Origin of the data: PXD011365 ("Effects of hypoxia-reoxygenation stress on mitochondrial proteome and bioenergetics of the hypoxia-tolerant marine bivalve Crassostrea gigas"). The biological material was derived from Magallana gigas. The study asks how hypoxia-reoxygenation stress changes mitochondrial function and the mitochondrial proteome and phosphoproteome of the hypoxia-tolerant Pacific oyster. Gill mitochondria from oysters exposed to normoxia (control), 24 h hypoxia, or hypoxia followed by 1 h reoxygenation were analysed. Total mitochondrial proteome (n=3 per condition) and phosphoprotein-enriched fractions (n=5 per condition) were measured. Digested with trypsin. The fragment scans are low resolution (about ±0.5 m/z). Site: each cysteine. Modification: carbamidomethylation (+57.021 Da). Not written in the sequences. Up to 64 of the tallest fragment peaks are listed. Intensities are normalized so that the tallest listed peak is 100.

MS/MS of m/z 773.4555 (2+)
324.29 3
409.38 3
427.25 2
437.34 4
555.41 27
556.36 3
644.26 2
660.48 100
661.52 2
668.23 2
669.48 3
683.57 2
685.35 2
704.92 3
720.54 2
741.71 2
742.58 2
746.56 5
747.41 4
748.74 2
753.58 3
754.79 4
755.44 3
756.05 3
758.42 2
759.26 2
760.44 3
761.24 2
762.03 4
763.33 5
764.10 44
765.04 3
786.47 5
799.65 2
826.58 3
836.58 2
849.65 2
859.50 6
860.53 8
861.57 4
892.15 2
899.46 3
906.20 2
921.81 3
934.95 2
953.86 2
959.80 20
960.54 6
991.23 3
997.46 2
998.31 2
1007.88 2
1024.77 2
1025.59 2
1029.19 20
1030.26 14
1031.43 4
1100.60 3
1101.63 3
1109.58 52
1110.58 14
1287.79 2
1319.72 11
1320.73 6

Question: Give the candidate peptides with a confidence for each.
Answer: LLPIPLITFEAYR
Probability: 99%

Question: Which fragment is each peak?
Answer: b3 = 324.29, b4 = 437.34, y9²⁺ = 555.41, y11²⁺ = 660.48, y5-NH3 = 668.23, y5 = 685.35, b7-H2O = 742.58, b7 = 760.44, precursor-H2O²⁺ = 764.10, y6 = 786.47, b8 = 861.57, y7 = 899.46, y9 = 1109.58, y9+i = 1110.58, y11 = 1319.72, y11+i = 1320.73

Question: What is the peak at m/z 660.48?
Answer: m/z 660.48 is assigned as y11²⁺, that is, the last 11 residues (PIPLITFEAYR), charge 2+.

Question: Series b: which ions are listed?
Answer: b3, b4, b7 and b8.